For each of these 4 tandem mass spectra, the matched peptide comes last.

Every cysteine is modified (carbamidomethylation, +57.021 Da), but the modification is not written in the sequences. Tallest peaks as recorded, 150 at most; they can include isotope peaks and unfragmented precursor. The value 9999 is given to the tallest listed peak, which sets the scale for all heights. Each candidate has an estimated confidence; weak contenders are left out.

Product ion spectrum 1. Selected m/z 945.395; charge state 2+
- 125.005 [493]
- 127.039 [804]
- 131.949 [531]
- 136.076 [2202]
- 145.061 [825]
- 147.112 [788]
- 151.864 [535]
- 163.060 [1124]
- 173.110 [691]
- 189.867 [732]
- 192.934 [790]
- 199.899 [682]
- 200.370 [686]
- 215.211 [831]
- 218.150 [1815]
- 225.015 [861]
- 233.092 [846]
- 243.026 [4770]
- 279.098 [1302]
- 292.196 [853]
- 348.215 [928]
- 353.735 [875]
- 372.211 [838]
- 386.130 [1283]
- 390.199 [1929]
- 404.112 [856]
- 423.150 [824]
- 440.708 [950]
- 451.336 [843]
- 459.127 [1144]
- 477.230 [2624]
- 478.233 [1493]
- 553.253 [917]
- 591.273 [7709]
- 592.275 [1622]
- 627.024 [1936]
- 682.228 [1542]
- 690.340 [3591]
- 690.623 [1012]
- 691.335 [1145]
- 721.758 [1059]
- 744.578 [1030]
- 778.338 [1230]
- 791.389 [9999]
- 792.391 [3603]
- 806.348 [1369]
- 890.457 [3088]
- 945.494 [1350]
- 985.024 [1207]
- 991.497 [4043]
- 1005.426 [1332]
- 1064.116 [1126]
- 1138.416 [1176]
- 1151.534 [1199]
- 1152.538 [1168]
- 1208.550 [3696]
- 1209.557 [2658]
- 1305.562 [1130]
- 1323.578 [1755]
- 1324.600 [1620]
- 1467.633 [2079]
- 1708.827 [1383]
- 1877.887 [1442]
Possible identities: {"YN[Deamidated]GSGSDGCTVTVNSGDAK": 0.95}
Modified residues: deamidation on N2
Matched intensity: 60%
Bonds covered: 14 of 18
Observed mass: 1888.775 Da
Ions assigned:
147.11  y1 +K
218.15  y2 +A
390.20  y4 +GD
477.23  y5 +S
591.27  y6 +N
690.34  y7 +V
791.39  y8 +T
890.46  y9 +V
991.50  y10 +T
1151.53  y11 +C
1208.55  y12 +G
1323.58  y13 +D
1467.63  y15 +GS
806.35  y17++ +GS
279.10  b2 +YN[Deamidated]
423.15  b4 +GS
682.23  b7 +GSD
1305.56  y13-H2O
145.06  GS internal
136.08  imm(Y)
478.23  y5 13C
592.28  y6 13C
792.39  y8 13C
1152.54  y11 13C
1209.56  y12 13C

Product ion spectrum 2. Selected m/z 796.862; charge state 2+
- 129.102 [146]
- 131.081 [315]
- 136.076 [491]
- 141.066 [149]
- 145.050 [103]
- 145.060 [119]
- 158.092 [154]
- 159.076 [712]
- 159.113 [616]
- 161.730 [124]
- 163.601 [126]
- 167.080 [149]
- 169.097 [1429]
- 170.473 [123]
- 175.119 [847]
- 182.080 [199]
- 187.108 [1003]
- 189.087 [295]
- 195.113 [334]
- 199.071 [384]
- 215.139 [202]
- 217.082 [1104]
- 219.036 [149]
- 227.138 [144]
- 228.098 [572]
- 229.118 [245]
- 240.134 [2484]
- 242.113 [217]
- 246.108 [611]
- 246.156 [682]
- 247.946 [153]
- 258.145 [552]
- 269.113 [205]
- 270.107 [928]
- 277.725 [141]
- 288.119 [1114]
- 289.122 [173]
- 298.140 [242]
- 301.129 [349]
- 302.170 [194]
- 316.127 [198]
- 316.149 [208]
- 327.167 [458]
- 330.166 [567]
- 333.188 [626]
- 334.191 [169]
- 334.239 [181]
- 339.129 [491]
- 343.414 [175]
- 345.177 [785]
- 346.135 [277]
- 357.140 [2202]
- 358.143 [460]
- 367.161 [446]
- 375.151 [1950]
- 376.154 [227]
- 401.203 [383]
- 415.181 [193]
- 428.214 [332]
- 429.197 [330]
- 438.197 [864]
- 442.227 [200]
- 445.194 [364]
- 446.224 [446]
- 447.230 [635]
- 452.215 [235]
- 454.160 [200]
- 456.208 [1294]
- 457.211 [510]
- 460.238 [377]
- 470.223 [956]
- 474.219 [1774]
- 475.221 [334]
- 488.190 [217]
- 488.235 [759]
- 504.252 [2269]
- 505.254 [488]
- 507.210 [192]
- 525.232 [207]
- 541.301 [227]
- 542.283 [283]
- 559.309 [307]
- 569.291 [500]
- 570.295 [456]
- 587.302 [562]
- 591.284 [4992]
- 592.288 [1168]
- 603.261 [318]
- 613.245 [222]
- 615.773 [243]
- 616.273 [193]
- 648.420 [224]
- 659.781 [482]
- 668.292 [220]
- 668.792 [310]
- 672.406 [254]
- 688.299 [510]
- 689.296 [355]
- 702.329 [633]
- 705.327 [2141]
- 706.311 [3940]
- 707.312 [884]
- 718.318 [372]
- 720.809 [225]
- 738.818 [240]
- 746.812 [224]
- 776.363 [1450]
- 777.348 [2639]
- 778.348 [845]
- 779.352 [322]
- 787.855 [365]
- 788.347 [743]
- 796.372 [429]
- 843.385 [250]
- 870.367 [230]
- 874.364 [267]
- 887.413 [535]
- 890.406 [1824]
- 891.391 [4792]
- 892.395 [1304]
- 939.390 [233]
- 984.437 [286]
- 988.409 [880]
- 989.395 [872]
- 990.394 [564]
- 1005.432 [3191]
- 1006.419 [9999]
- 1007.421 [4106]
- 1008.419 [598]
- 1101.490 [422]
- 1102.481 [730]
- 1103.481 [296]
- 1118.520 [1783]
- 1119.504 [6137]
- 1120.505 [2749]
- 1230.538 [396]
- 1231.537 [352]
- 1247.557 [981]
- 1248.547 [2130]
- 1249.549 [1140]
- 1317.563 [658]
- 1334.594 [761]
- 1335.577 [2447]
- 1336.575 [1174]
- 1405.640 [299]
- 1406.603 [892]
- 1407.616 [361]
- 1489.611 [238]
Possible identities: {"VSASEIDNAN[Deamidated]SGNSAR": 0.95}
Modified residues: deamidation on N10
Matched intensity: 75%
Bonds covered: 14 of 15
Observed mass: 1591.709 Da
Ions assigned:
175.12  y1 +R
246.16  y2 +A
333.19  y3 +S
447.23  y4 +N
504.25  y5 +G
591.28  y6 +S
706.31  y7 +N[Deamidated]
777.35  y8 +A
891.39  y9 +N
1006.42  y10 +D
1119.50  y11 +I
1248.55  y12 +E
1335.58  y13 +S
668.29  y13++
1406.60  y14 +A
187.11  b2 +VS
258.15  b3 +A
345.18  b4 +S
474.22  b5 +E
587.30  b6 +I
702.33  b7 +D
887.41  b9 +NA
158.09  y1-NH3
688.30  y7-H2O
874.36  y9-NH3
988.41  y10-H2O
989.40  y10-NH3
1101.49  y11-H2O
1102.48  y11-NH3
1230.54  y12-H2O
615.77  y12-H2O++
1317.56  y13-H2O
659.78  y13-NH3++
738.82  y15-NH3++
169.10  b2-H2O
240.13  b3-H2O
327.17  b4-H2O
456.21  b5-H2O
569.29  b6-H2O
159.11  a2
446.22  a5
559.31  a6
787.86  precursor-H2O++
788.35  precursor-NH3++
131.08  SA-CO internal
141.07  SA-H2O internal
145.06  SG internal
159.08  SA internal
189.09  SE-CO internal
199.07  SE-H2O internal
217.08  SE internal
228.10  SAS-H2O internal
229.12  ID internal
246.11  SAS internal
270.11  ASE-H2O internal
288.12  ASE internal
330.17  SEI internal
346.14  SGNS internal
375.15  SASE internal
401.20  ASEI internal
445.19  SEID internal
289.12  ASE internal 13C
334.19  y3 13C
376.15  SASE internal 13C
457.21  b5-H2O 13C
475.22  b5 13C
505.25  y5 13C
592.29  y6 13C
616.27  y12-H2O++ 13C
668.79  y13++ 13C
707.31  y7 13C
778.35  y8 13C
779.35  y8 13C2
892.40  y9 13C
990.39  y10-NH3 13C
1007.42  y10 13C
1008.42  y10 13C2
1103.48  y11-NH3 13C
1120.51  y11 13C
1231.54  y12-H2O 13C
1249.55  y12 13C
1336.58  y13 13C
1407.62  y14 13C

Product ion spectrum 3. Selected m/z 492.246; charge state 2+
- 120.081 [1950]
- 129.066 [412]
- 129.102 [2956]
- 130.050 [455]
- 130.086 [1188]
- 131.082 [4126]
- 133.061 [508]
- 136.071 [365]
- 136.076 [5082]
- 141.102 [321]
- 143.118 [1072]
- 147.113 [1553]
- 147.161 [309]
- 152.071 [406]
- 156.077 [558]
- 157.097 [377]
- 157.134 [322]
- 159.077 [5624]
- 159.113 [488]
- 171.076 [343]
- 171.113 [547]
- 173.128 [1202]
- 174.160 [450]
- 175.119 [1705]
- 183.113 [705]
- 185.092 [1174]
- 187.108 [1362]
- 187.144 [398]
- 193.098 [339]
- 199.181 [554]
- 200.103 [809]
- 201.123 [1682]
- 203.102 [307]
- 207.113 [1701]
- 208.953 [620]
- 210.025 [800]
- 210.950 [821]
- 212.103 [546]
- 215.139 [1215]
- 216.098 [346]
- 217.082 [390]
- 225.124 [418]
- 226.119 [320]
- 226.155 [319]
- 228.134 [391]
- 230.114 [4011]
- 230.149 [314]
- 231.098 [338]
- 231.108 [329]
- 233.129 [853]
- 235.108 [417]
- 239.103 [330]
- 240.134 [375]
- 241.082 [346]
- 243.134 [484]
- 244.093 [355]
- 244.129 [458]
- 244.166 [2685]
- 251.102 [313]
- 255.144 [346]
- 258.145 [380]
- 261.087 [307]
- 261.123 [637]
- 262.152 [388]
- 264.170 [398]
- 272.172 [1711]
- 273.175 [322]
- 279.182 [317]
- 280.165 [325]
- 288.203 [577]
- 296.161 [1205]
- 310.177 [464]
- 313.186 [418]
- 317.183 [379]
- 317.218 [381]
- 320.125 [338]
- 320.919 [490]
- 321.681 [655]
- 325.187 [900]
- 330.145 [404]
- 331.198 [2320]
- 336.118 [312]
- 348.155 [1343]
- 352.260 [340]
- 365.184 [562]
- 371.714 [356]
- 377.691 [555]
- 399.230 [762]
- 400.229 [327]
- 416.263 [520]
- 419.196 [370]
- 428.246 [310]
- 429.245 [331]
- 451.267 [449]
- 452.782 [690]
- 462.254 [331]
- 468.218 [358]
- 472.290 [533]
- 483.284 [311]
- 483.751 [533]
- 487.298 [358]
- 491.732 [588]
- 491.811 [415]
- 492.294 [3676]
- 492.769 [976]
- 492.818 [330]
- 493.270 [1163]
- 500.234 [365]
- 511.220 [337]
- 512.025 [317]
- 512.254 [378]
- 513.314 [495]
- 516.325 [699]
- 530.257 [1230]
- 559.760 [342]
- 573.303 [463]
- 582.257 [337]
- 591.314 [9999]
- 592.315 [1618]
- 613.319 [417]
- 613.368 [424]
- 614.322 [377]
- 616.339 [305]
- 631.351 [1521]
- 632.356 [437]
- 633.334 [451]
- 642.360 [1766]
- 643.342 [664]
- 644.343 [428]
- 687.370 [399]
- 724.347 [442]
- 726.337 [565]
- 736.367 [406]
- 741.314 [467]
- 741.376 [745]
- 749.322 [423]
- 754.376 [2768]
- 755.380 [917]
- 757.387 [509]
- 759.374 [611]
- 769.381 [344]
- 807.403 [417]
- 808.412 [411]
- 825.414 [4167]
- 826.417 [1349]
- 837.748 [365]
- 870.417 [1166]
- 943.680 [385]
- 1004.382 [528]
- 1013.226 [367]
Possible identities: {"SAAYPYSPK": 0.99}
Modified residues: none
Matched intensity: 48%
Bonds covered: 6 of 8
Observed mass: 982.477 Da
Ions assigned:
147.11  y1 +K
244.17  y2 +P
331.20  y3 +S
591.31  y5 +PY
296.16  y5++
754.38  y6 +Y
377.69  y6++
825.41  y7 +A
159.08  b2 +SA
230.11  b3 +A
129.10  y1-H2O
130.09  y1-NH3
226.16  y2-H2O
313.19  y3-H2O
573.30  y5-H2O
736.37  y6-H2O
807.40  y7-H2O
212.10  b3-H2O
131.08  a2
157.10  SP-CO internal
185.09  SP internal
207.11  AY-CO internal
233.13  YP-CO internal
235.11  AY internal
251.10  YS internal
261.12  YP internal
330.15  PYS-H2O internal
348.16  PYS internal
511.22  YPYS internal
136.08  imm(Y)
592.32  y5 13C
755.38  y6 13C
808.41  y7-H2O 13C
826.42  y7 13C

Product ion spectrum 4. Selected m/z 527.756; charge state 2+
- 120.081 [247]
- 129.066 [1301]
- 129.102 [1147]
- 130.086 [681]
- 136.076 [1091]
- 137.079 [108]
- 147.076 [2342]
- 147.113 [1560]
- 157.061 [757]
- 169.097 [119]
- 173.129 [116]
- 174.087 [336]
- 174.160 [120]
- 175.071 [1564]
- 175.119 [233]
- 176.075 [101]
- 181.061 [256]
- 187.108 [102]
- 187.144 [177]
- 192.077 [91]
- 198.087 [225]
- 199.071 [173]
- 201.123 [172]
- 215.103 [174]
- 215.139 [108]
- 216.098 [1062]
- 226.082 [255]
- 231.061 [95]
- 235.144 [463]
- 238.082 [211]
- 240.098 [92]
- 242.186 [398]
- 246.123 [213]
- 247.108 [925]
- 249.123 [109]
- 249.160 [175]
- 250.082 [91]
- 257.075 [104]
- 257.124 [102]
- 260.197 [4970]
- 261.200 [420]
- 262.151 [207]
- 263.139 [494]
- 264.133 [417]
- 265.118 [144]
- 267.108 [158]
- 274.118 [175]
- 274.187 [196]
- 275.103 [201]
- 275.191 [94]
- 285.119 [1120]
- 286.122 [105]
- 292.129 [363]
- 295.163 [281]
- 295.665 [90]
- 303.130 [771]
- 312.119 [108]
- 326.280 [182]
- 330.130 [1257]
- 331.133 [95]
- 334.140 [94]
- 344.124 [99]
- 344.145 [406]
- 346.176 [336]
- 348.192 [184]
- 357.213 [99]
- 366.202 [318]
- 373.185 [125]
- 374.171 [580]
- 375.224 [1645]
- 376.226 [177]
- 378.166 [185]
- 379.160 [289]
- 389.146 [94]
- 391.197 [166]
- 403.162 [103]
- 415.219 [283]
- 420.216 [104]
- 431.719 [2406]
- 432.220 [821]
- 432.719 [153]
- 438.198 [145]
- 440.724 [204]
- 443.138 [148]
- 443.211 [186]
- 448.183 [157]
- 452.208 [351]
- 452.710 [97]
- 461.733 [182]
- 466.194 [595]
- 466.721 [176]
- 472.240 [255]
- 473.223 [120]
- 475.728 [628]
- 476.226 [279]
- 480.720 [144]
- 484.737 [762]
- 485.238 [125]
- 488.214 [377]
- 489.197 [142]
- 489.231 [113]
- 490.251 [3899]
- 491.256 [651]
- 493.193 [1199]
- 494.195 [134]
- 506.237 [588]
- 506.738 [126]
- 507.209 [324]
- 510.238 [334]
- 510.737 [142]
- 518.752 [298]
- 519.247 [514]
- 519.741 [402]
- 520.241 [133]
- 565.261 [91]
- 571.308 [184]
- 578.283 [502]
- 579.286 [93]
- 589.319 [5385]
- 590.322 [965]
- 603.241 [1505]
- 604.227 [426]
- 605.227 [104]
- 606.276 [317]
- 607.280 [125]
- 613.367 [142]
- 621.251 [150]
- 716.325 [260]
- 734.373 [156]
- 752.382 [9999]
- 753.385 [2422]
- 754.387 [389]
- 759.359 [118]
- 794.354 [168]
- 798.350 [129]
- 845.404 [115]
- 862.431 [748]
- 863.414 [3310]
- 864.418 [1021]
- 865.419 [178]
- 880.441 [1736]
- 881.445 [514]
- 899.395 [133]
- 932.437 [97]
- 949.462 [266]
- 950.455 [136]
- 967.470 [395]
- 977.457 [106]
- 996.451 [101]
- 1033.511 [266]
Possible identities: {"SSQYVDDLK": 0.99}
Modified residues: none
Matched intensity: 77%
Bonds covered: 8 of 8
Observed mass: 1053.497 Da
Ions assigned:
147.11  y1 +K
260.20  y2 +L
375.22  y3 +D
490.25  y4 +D
589.32  y5 +V
295.16  y5++
752.38  y6 +Y
880.44  y7 +Q
440.72  y7++
967.47  y8 +S
175.07  b2 +SS
303.13  b3 +Q
466.19  b4 +Y
565.26  b5 +V
129.10  y1-H2O
130.09  y1-NH3
242.19  y2-H2O
357.21  y3-H2O
472.24  y4-H2O
473.22  y4-NH3
571.31  y5-H2O
734.37  y6-H2O
862.43  y7-H2O
863.41  y7-NH3
431.72  y7-H2O++
949.46  y8-H2O
475.73  y8-NH3++
157.06  b2-H2O
285.12  b3-H2O
448.18  b4-H2O
147.08  a2
438.20  a4
518.75  precursor-H2O++
519.25  precursor-NH3++
187.11  VD-CO internal
198.09  SQ-H2O internal
215.10  VD internal
216.10  SQ internal
231.06  DD internal
235.14  YV-CO internal
263.14  YV internal
264.13  QY-CO internal
292.13  QY internal
330.13  VDD internal
344.15  DDL internal
378.17  YVD internal
379.16  SQY internal
391.20  QYV internal
443.21  VDDL internal
493.19  YVDD internal
136.08  imm(Y)
137.08  imm(Y) 13C
176.08  b2 13C
261.20  y2 13C
286.12  b3-H2O 13C
295.67  y5++ 13C
331.13  VDD internal 13C
376.23  y3 13C
432.22  y7-H2O++ 13C
432.72  y7-H2O++ 13C2
476.23  y8-NH3++ 13C
491.26  y4 13C
494.20  YVDD internal 13C
590.32  y5 13C
753.39  y6 13C
754.39  y6 13C2
864.42  y7-NH3 13C
865.42  y7-NH3 13C2
881.45  y7 13C

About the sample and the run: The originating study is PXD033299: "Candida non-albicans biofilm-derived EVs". Biological source: Lodderomyces parapsilosis CDC317. Conditions of this sample: strain: CDC 317 (ATCC MYA-4646); material: biofilm-derived extracellular vesicles; medium: RPMI 1640; time: 48 h biofilm; setting: biofilm in roller bottles, 37 °C. Proteolysis was carried out with trypsin. Instrument for these spectra: Q Exactive.